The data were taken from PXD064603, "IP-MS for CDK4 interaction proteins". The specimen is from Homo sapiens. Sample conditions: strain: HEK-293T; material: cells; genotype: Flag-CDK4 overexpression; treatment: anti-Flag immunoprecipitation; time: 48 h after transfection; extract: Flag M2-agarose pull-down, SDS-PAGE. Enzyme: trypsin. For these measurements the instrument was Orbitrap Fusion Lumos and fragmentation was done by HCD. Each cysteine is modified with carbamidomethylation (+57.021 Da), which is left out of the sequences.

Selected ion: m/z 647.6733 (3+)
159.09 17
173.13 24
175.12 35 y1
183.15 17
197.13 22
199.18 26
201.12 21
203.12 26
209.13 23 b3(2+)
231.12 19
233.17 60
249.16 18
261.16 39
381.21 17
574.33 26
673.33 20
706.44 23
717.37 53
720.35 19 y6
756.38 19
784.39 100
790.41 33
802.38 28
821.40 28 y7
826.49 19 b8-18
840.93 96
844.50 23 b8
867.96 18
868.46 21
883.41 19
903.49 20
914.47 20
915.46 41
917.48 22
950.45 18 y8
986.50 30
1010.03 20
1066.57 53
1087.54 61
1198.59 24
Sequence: (+27.99)-KLFIGGLSFETTDESLR
Posterior probability: 20%
Runners-up: KLFIGGLS(+27.99)FETTDESLR [10%]; other [70%]
Precursor neutral mass: 1939.998 Da